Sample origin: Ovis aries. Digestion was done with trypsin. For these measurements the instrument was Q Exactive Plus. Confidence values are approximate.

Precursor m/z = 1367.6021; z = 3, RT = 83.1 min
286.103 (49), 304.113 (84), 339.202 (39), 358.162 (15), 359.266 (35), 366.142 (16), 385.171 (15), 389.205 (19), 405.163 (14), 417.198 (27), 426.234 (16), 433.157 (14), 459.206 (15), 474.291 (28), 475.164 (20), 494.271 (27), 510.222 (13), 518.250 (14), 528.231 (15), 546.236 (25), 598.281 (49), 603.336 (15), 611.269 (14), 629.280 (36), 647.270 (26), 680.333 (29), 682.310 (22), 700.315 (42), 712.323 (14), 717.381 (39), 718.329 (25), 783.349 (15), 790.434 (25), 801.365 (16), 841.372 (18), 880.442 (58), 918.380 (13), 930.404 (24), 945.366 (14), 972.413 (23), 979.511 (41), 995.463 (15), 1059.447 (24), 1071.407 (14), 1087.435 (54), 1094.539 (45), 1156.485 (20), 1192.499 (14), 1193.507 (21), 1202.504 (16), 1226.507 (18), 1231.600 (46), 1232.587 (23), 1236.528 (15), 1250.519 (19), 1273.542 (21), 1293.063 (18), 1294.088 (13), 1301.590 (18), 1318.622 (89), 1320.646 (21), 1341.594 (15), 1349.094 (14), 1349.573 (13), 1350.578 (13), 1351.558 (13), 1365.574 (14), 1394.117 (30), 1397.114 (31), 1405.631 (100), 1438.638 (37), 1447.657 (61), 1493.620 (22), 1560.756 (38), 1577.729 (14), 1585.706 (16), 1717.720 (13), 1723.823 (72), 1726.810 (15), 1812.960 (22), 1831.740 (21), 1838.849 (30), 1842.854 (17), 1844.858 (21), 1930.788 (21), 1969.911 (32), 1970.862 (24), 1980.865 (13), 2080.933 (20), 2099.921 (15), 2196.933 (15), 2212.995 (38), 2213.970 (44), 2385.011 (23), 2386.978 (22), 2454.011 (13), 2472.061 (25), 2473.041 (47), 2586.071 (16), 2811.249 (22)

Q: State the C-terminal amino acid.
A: Lysine, K.

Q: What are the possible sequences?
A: STDLETATEEDVPQLSGDNEMDYLESHDVYNEDVLK [near certain]

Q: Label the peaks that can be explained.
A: y3 (359.266); y4 (474.291); y5 (603.336); y6 (717.381); y7 (880.442); y8 (979.511); y9 (1094.539); y10 (1231.600); y11 (1318.622); y12 (1447.657); y13 (1560.756); y14 (1723.823); y15 (1838.849); y16 (1969.911); y18 (2212.995); y20 (2385.011); y21 (2472.061); y21²⁺ (1236.528); y22²⁺ (1293.063); y24²⁺ (1405.631); b3 (304.113); b4 (417.198); b5 (546.236); b7 (718.329); b11 (1192.499); y11-NH3 (1301.590); y17-H2O (2080.933); y21-H2O (2454.011); y24-NH3²⁺ (1397.114); b3-H2O (286.103); b5-H2O (528.231); b6-H2O (629.280); b7-H2O (700.315); b8-H2O (801.365); b9-H2O (930.404); b10-H2O (1059.447); b12-H2O (1273.542); a4 (389.205); a5 (518.250); PQL internal (339.202); DLE internal (358.162); PQLS internal (426.234); TDLE internal (459.206); TEED internal (475.164); PQLSGD internal (598.281)